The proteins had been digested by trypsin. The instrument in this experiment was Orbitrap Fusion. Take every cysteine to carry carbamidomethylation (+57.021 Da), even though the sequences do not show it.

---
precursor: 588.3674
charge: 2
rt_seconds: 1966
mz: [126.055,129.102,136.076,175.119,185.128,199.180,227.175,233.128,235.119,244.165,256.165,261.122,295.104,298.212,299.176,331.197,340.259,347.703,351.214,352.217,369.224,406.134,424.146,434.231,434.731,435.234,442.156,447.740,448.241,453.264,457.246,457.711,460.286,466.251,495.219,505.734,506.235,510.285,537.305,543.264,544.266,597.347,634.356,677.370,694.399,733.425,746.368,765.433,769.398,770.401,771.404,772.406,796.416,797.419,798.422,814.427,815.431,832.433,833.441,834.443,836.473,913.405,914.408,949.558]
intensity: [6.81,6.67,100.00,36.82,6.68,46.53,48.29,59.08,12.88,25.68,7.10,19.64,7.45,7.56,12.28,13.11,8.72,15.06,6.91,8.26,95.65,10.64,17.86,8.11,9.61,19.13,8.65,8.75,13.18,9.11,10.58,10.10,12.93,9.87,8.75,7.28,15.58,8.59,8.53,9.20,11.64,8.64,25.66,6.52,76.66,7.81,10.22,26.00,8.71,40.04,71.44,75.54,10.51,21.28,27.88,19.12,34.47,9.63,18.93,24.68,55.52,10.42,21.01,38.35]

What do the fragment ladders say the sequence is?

In neutral form, the 2+ precursor at m/z 588.3674 has a mass of 1174.720 Da.

y series, C-terminal end first, starting from the mass of water plus a proton (19.018):
y1 175.119: +156.101 = R
y(n) 460.286: +285.167 = possibly V + W (order not shown)
y(n) 597.347: +137.061 = H
y(n) 694.399: +97.052 = P
y(n) 765.433: +71.034 = A
y(n) 836.473: +71.040 = A
y(n) 949.558: +113.085 = L/I
Delta mass, final y ion to intact peptide (MH+): 226.17 = possibly L/I + L/I

b ions in order from the N-terminus, measured from a proton (1.007):
b2 227.175: +226.168 = possibly L/I + L/I
b3 340.259: +113.084 = L/I

These steps get as far as {226.168}LAAPH{285.167}R, leaving the gaps open. L = Leu or Ile.

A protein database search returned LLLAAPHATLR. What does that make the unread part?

- LL: calculated 226.168, observed 226.168
- ATL: calculated 285.169, observed 285.167
Its calculated mass is 1174.719 Da, and the precursor gives 1174.720.

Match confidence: 99%
Fragment assignments:
175.119	y1
460.286	y4
597.347	y5
299.176	y5^2
694.399	y6
347.703	y6^2
765.433	y7
836.473	y8
949.558	y9
227.175	b2
340.259	b3
677.370	y6-17
199.180	a2
256.165	internal LAA
298.212	internal LLA